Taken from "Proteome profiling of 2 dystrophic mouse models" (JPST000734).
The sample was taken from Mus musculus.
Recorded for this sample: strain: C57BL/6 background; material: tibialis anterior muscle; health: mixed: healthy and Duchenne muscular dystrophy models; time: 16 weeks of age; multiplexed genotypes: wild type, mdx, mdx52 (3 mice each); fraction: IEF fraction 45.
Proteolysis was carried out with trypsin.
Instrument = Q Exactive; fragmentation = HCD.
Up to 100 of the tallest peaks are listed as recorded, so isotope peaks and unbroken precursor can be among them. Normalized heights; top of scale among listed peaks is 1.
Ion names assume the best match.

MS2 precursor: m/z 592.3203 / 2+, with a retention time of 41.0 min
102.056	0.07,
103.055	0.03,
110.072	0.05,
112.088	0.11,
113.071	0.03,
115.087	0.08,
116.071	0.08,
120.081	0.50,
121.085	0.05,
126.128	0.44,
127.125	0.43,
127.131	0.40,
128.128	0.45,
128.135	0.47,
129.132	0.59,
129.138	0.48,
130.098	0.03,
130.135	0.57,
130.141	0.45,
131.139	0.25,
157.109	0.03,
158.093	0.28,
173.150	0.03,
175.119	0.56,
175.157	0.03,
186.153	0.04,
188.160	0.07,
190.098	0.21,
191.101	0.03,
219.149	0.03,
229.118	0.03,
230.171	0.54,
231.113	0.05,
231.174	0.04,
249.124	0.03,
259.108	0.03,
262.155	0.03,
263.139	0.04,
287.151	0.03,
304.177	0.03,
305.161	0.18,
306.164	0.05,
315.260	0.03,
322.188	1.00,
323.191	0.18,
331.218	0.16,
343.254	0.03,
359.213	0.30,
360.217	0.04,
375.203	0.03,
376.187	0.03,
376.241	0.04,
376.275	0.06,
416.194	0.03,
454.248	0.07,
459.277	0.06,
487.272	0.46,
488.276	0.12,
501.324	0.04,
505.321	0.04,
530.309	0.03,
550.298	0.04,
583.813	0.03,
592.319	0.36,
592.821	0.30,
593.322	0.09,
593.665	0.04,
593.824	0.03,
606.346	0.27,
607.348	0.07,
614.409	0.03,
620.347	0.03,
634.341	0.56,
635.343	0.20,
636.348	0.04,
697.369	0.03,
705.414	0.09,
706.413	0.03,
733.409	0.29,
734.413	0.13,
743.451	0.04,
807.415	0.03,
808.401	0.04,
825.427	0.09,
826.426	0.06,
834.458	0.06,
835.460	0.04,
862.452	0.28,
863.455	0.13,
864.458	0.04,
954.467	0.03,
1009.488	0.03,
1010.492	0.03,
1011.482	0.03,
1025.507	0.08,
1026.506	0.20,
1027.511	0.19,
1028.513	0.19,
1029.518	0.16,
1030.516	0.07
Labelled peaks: 322.19 is y(2), 129.13 is reporter, 130.14 is reporter, 634.34 is b(3), 175.12 is y(1), 230.17 is whole tag, 120.08 is imm. F, 129.14 is reporter, 128.14 is reporter, 487.27 is b(2), 130.14 is reporter, 128.13 is reporter, 126.13 is reporter, 127.13 is reporter, 127.13 is reporter, 592.32 is prec++, 592.82 is prec++ 13C, 359.21 is b(1), 733.41 is b(4), 158.09 is y(1)-NH3, 862.45 is b(5), 606.35 is a(3), 131.14 is reporter, 635.34 is b(3) 13C, 305.16 is y(2)-NH3, 323.19 is y(2) 13C, 331.22 is a(1), 863.46 is b(5) 13C, 734.41 is b(4) 13C, 488.28 is b(2) 13C, 112.09 is imm. R-NH3, 705.41 is a(4), 593.32 is prec++ 13C2, 825.43 is y(6), 102.06 is imm. E, 607.35 is a(3) 13C, 834.46 is a(5), 459.28 is a(2), 826.43 is y(6) 13C, 121.09 is imm. F 13C, 306.16 is y(2)-NH3 13C, 808.40 is y(6)-NH3, 864.46 is b(5) 13C2, 231.17 is whole tag 13C, 835.46 is a(5) 13C, 636.35 is b(3) 13C2, 360.22 is b(1) 13C, 550.30 is y(4), 157.11 is y(1)-H2O, 807.42 is y(6)-H2O, 706.41 is a(4) 13C, 697.37 is y(5), 375.20 is internal-QFV, 376.19 is internal-FVE, 593.82 is prec++ 13C3, 583.81 is prec-NH3++, 229.12 is internal-VE, 304.18 is y(2)-H2O
Peptide matches: {"[+229.1629]-EQFVEFR": 0.99}
Mods: a TMT 6/10/11-plex tag on the N-terminus | Calculated monoisotopic mass: 1182.6236 Da | Intensity explained: 84% | Cleavages seen: 6 of 6 | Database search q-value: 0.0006 | From protein: Calumenin (Calu, O35887) | Organism: Mus musculus | Order not fixed by the main ion series: none